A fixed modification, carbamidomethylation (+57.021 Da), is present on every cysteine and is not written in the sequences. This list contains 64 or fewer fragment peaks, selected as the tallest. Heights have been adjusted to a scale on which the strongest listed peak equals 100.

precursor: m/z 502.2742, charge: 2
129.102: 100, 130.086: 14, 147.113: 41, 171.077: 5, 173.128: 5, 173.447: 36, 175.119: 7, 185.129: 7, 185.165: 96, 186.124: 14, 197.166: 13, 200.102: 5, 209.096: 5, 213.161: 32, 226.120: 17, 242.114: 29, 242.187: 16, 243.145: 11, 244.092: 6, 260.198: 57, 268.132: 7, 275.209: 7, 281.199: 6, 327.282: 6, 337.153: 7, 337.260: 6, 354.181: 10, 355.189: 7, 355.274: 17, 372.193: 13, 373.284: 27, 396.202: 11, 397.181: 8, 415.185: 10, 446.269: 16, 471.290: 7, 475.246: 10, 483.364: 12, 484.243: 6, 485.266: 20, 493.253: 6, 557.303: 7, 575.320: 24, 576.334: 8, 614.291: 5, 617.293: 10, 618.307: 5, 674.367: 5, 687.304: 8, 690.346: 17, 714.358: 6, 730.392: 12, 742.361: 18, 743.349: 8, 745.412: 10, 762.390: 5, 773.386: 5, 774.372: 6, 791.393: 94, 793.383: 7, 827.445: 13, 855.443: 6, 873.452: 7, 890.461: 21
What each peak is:
129.102,y_1-H2O
130.086,y_1-NH3
147.113,y_1
185.165,a_2
213.161,b_2
275.209,y_2
396.202,y_7²⁺
446.269,y_4
557.303,y_5-H2O
575.320,y_5
690.346,y_6
773.386,y_7-H2O
774.372,y_7-NH3
791.393,y_7
890.461,y_8
Shortlist:
#1 IVTDEGNKK [confident, 99%]
Elemental formula: C42H74N12O16; Calculated mass: 1002.5346 Da; Precursor error: -0.7 ppm; Observed mass: 1002.534 Da

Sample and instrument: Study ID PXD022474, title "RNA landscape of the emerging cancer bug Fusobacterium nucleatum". The sample analysed here came from Fusobacterium nucleatum subsp. nucleatum ATCC 23726. The peptides result from digestion with trypsin. The peptide ions were fragmented by HCD; the mass spectrometer was Orbitrap Fusion.